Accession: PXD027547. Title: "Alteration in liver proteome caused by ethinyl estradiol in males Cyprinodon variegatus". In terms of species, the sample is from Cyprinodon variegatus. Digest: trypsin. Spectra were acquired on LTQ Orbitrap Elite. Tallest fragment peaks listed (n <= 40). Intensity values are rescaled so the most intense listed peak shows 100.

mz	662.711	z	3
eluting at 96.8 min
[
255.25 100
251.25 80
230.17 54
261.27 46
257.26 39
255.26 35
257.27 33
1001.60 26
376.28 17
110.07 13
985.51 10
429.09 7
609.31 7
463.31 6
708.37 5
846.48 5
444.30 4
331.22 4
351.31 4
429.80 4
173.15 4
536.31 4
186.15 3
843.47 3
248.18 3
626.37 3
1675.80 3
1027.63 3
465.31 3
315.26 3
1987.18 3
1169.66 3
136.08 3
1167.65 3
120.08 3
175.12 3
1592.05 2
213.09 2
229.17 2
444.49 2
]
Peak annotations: {"y(1) +K(+229.16)": 376.28, "y(2) +S": 463.31, "y(3) +Y": 626.37, "y(6) +PDF": 985.51, "y(10)(2+)": 843.47, "b(5)": 1001.60, "imm. F": 120.08, "imm. Y": 136.08, "tag ion": 230.17}
Potential peptides:
1. (+229.16)-AEK(+229.16)VDPDFYSK(+229.16), high, 90%
Molecular formula: C83[13C]12H147N16[15N]3O26 | Calculated monoisotopic mass: 1985.1078 Da | Share of listed intensity explained: 22% | Cleavages seen: 5 of 10 | Protein's organism: Cyprinodon variegatus | Precursor neutral mass: 1985.111 Da | Order not shown by the fragments: E2-D5, P6-F8